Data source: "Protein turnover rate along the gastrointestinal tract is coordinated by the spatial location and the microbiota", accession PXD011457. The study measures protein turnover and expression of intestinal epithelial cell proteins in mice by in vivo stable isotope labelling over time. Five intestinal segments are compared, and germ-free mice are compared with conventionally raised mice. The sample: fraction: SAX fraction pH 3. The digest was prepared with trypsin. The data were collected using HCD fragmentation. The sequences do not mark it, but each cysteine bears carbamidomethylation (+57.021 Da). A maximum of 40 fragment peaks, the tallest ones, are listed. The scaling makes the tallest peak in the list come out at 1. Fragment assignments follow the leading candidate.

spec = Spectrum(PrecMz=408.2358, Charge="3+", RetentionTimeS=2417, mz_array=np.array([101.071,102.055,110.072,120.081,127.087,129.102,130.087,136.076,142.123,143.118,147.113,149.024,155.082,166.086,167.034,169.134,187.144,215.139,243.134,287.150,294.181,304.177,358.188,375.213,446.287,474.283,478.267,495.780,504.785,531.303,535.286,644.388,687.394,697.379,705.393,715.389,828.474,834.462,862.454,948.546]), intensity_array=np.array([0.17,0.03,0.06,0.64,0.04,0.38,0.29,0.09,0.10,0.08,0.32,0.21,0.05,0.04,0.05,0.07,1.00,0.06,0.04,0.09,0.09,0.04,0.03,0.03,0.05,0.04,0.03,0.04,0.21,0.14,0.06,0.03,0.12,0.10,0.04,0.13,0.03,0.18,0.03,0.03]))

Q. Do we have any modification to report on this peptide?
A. No, there is none to report.

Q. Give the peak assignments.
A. a2 = 187.144; imm(F) = 120.081; y1-18 = 129.102; y1 = 147.113; y1-17 = 130.087; y9(2+) = 504.785; y2 = 294.181; y5 = 535.286; b2 = 215.139; internal-GP = 155.082; internal-FRAV = 474.283; y7 = 705.393; internal-FR = 304.177; internal-GP-28 = 127.087; y9-18(2+) = 495.780; internal-FRA = 375.213; y4 = 478.267

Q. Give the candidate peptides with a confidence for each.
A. TIFRAVGPSFK
Confidence: 99%

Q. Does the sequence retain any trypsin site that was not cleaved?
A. The missed-cleavage count is 1, with no cut after R4.

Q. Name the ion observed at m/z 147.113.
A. The signal at m/z 147.113 corresponds to y1, namely the last residue (K), charge 1+.

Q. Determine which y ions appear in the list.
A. y1, y2, y4, y5, y7 and y9.

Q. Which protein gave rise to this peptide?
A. Ectonucleotide pyrophosphatase/phosphodiesterase family member 7 (Enpp7, Q3TIW9), residues 361 to 371.